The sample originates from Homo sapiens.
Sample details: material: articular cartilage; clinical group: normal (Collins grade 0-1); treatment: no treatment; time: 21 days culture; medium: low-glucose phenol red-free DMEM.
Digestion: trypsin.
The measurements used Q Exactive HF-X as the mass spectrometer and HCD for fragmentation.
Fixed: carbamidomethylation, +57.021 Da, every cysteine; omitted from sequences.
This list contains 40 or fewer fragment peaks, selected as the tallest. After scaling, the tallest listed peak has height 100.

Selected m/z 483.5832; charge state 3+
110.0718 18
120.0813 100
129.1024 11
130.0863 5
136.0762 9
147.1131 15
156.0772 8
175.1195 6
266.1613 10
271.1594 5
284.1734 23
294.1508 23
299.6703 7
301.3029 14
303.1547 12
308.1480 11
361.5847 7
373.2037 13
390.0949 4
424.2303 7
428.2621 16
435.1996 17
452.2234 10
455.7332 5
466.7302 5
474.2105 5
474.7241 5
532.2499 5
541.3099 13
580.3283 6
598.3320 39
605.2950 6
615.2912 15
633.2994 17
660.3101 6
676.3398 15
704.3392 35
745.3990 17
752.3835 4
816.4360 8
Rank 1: YRDPTAFGSGIHK, probability 99%
Mods: none | Formula: C65H97N19O19 | Matched intensity: 74% | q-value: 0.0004 | Protein match: Hyaluronan and proteoglycan link protein 1 (HAPLN1, P10915) | Residues: 64-76 | Protein's organism: Homo sapiens | Measured neutral mass: 1447.728 Da
What each peak is: 110.0718 (immonium H); 120.0813 (immonium F); 129.1024 (y1-H2O); 130.0863 (y1-NH3); 136.0762 (immonium Y); 147.1131 (y1); 266.1613 (y2-H2O); 271.1594 (y5^2); 284.1734 (y2); 299.6703 (y6^2); 308.1480 (b5-H2O^2); 373.2037 (y7^2); 435.1996 (b3); 532.2499 (b4); 541.3099 (y5); 580.3283 (y6-H2O); 598.3320 (y6); 615.2912 (b5-H2O); 633.2994 (b5); 676.3398 (a6); 704.3392 (b6); 745.3990 (y7); 816.4360 (y8)